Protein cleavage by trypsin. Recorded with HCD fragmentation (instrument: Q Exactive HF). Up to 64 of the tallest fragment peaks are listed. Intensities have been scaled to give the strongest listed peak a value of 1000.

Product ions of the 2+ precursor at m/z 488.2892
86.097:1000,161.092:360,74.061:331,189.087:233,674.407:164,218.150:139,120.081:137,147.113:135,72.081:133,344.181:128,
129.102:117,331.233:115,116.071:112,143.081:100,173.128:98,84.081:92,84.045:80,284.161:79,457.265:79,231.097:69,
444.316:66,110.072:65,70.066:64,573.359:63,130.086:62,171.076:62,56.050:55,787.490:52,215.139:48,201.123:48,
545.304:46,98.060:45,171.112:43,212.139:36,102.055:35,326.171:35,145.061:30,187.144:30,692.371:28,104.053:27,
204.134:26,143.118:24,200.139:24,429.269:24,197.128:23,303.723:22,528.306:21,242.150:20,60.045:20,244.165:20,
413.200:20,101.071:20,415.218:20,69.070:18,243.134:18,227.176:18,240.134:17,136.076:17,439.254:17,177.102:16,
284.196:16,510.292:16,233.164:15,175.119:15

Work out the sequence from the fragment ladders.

The neutral mass of the precursor (m/z 488.2892, 2+) is 974.564 Da.

y series, read from the C-terminus, starting from water plus a proton (19.018):
y1 147.113: +128.095 = K
y2 218.150: +71.037 = A
y3 331.233: +113.083 = L/I
y4 444.316: +113.083 = L/I
y5 573.359: +129.043 = E
y6 674.407: +101.048 = T
y7 787.490: +113.083 = L/I
Remaining mass between the last y ion and MH+: 188.08 = possibly G + M, or S + T

The steps fix <gap 188.08>LTELLAK, where a mass stands for residues that they leave open. I and L are not distinguished.

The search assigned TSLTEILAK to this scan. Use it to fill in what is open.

TS weighs 188.080, for the gap of 188.08.
Peptide mass: 974.565 Da (calculated).

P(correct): 99%
Marked peaks: 86.097 -> immonium L/I | 161.092 -> a2 | 74.061 -> a1 | 189.087 -> b2 | 674.407 -> y6 | 218.150 -> y2 | 147.113 -> y1 | 344.181 -> internal LTE | 129.102 -> y1-H2O | 331.233 -> y3 | 84.081 -> immonium K-NH3 | 84.045 -> immonium E-H2O | 284.161 -> b3-H2O | 457.265 -> internal LTEI | 231.097 -> internal TE | 444.316 -> y4 | 573.359 -> y5 | 130.086 -> y1-NH3 | 171.076 -> b2-H2O | 787.490 -> y7 | 215.139 -> internal LT | 201.123 -> y2-NH3 | 102.055 -> immonium E | 326.171 -> internal LTE-H2O | 187.144 -> internal LT-CO | 200.139 -> y2-H2O | 197.128 -> internal LT-H2O | 60.045 -> immonium S | 243.134 -> internal EI | 227.176 -> internal IL